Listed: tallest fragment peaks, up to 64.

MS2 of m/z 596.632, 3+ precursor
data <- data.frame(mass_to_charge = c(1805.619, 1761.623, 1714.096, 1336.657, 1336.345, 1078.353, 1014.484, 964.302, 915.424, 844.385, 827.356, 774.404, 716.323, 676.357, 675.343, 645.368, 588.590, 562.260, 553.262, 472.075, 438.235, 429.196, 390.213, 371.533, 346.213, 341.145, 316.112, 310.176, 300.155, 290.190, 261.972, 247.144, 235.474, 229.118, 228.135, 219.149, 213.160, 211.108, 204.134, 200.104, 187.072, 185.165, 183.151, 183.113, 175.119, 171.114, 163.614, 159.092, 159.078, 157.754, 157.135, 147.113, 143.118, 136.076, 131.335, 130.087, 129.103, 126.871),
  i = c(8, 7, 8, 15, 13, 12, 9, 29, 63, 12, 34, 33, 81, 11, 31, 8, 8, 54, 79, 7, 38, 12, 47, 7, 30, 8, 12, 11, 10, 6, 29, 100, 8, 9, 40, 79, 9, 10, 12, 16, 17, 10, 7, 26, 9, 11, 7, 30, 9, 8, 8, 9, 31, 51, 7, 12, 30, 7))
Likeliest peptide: VFVLGEEVAQYN[+0.9840]GAYK
How sure: firm, 99%
Modified residues: deamidation on N12
Elemental formula: C83H122N18O26
Calculated mass: 1786.8778 Da
Taxon: Verticillium dahliae
Precursor neutral mass: 1786.874 Da
Order not fixed by the main ion series: V1-F2, L4-E6, G13-A14
Fragment ions: 247.144 (b2); 716.323 (y6); 219.149 (a2); 553.262 (y5); 915.424 (y8); 136.076 (imm Y); 438.235 (y4); 827.356 (y7-NH3); 774.404 (b7); 143.118 (internal LG-CO); 346.213 (b3); 129.103 (y1-H2O); 187.072 (internal GE); 200.104 (internal AQ); 844.385 (y7); 429.196 (internal LGEE); 130.087 (y1-NH3); 316.112 (internal GEE); 310.176 (y2); 171.114 (internal LG); 300.155 (internal LGE); 185.165 (internal VL-CO); 211.108 (y4-NH3²⁺); 1014.484 (y9); 147.113 (y1); 159.078 (internal GE-CO); 229.118 (internal EV); 213.160 (internal VL); 645.368 (b6)

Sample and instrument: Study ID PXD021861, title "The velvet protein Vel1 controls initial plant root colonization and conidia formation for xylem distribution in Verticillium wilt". Sample from Verticillium dahliae JR2. The peptides result from digestion with trypsin. These spectra were measured on Q Exactive HF. The software merged each recognised isotope cluster into one peak at charge 1.